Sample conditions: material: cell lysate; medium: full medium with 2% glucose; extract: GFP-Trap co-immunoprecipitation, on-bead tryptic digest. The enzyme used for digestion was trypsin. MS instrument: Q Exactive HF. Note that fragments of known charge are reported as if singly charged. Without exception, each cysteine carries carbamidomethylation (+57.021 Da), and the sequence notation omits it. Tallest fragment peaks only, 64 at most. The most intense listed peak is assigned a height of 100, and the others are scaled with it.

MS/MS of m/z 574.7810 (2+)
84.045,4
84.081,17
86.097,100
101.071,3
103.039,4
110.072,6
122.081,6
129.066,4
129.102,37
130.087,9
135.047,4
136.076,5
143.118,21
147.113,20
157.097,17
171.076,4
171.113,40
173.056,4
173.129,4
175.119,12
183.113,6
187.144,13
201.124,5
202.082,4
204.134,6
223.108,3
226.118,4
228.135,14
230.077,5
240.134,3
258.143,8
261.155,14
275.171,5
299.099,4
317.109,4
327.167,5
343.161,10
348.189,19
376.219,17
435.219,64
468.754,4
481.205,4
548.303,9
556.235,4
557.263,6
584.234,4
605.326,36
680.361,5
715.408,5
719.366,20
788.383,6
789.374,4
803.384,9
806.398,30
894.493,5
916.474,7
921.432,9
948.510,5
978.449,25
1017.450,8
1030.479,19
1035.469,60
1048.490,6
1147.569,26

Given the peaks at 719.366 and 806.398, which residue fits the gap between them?
They sit 87.032 apart, and that matches serine (S) (residue mass 87.032).

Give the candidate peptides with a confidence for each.
  LGGDSNGISSGGK [0.99]

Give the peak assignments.
  84.08 K-NH3 immonium
  86.10 L/I immonium
  129.10 y1-H2O
  130.09 y1-NH3
  143.12 a2
  147.11 y1
  171.11 b2
  173.06 GD internal
  173.13 IS-CO internal
  183.11 IS-H2O internal
  201.12 IS internal
  202.08 SN internal
  204.13 y2
  228.14 b3
  230.08 GGD internal
  240.13 GIS-H2O internal
  258.14 GIS internal
  261.16 y3
  299.10 DSN-H2O internal
  317.11 DSN internal
  343.16 b4
  348.19 y4
  435.22 y5
  548.30 y6
  584.23 b7-NH3
  605.33 y7
  719.37 y8
  788.38 y9-H2O
  789.37 y9-NH3
  806.40 y9
  921.43 y10
  978.45 y11
  1035.47 y12